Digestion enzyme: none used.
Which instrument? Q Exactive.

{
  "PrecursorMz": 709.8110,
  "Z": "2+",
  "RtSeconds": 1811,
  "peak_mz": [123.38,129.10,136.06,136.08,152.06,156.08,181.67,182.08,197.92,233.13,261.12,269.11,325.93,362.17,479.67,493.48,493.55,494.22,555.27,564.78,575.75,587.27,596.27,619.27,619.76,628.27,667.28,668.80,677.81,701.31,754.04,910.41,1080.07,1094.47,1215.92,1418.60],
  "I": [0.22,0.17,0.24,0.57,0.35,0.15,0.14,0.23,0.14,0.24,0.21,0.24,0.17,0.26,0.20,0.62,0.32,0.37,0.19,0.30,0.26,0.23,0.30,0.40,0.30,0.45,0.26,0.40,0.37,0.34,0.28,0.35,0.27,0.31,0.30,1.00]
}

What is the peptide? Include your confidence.
YPTM(ox)KDFNHSY
Confidence: 0.99
Lower-ranked matches: nothing close

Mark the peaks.
| m/z | ion |
|---|---|
| 136.08 | immonium Y |
| 182.08 | y(1)+ |
| 233.13 | a(2)+ |
| 261.12 | b(2)+ |
| 269.11 | y(2)+ |
| 362.17 | b(3)+ |
| 575.75 | b(9)++ |
| 596.27 | y(10)-CH4SO++ |
| 619.27 | b(10)++ |
| 619.76 | y(10)-NH3++ |
| 628.27 | y(10)++ |
| 667.28 | y(5)+ |
| 677.81 | prec-CH4SO++ |
| 701.31 | prec-NH3++ |
| 910.41 | y(7)+ |
| 1418.60 | prec+ |